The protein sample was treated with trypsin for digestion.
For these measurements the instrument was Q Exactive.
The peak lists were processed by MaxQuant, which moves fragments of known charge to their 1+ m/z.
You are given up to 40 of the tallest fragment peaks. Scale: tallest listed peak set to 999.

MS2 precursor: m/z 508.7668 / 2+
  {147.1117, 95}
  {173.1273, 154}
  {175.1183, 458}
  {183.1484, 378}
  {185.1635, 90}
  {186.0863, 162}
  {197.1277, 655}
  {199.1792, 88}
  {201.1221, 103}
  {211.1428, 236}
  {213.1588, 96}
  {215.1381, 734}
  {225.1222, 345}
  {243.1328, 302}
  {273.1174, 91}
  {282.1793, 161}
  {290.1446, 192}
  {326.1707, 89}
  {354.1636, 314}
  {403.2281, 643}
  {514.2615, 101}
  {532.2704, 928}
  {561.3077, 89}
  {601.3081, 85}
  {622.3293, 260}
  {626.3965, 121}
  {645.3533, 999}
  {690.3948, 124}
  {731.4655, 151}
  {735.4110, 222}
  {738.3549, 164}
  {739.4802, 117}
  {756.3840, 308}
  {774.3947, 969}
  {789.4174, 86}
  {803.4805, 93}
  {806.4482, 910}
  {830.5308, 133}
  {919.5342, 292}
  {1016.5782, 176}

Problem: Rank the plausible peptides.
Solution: ELELELDR
ID confidence: near certain
Other candidates: none in contention

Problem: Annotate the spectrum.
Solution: y1 175.1183 | a2 215.1381 | b2-18 225.1222 | b2 243.1328 | y2-17 273.1174 | y2 290.1446 | b3-18 354.1636 | y3 403.2281 | y4-18 514.2615 | y4 532.2704 | y5 645.3533 | y6-18 756.3840 | y6 774.3947

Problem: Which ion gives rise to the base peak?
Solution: The peak at m/z 645.3533 is y5: the last 5 residues (LELDR), charge 1+.

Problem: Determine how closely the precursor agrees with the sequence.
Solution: From the calculated m/z, 508.7666, an error of +0.4 ppm follows.

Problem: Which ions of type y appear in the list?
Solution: y1, y2, y3, y4, y5 and y6.